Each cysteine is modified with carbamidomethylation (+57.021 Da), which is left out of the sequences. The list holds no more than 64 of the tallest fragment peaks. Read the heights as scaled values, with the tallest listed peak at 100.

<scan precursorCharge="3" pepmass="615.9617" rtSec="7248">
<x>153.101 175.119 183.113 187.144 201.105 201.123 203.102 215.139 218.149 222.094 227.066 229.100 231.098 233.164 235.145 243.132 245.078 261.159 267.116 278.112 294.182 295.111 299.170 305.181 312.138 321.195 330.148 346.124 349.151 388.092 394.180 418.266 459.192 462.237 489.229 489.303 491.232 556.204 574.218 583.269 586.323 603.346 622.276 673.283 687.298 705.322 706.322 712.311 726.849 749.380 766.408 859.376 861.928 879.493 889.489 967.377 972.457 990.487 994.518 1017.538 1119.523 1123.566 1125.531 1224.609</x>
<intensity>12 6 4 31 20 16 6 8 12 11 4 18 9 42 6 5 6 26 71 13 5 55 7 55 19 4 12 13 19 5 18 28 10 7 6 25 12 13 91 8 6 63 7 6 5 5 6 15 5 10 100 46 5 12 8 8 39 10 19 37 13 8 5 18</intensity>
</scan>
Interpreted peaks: y2 +AK = 218.149, y3 +S = 305.181, y4 +I = 418.266, y5 +A = 489.303, y6 +N = 603.346, y7 +Y = 766.408, y8 +I = 879.493, y9 +D = 994.518, y10 +E = 1123.566, y11 +T = 1224.609, y13++ +PM = 726.849, b2 +MY = 295.111, b3 +V = 394.180, b4 +P = 491.232, b5 +M = 622.276, y2-NH3 = 201.123, y6-NH3 = 586.323, y7-NH3 = 749.380, a2 = 267.116, int PM-CO = 201.105, int TE-CO = 203.102, int ED-H2O = 227.066, int PM = 229.100, int TE = 231.098, int ED = 245.078, int YN = 278.112, int NAI = 299.170, int PMT-H2O = 312.138, int PMT = 330.148, int TED = 346.124, int YNA = 349.151, int PMTE = 459.192, int IYNA = 462.237, int PMTED = 574.218, int PMTEDI = 687.298
Interpretation: MYVPMTEDIYNAISAK, 99%
Mods: none
Molecular formula: C82H128N18O26S2
Calculated monoisotopic mass: 1844.8689 Da
Explained intensity: 67%
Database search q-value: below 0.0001
Protein match: Long-chain fatty acid transport protein 2 (SLC27A2, O14975)
Residues: 601-616
Taxon: Homo sapiens
Neutral mass: 1844.863 Da
Probably mixed in: LFIFETFCR/2 at m/z 616.81, with y1 = 175.119, b2 = 261.159, y4 = 583.269, y5 = 712.311, y6 = 859.376, y7 = 972.457, y8 = 1119.523

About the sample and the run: Organism of origin: Homo sapiens. Sample conditions: material: retinal pigment epithelium, organelle-enriched fraction; clinical group: no AMD (Minnesota Grading System stage 1). The digest was prepared with trypsin. Which instrument? Orbitrap Fusion Lumos.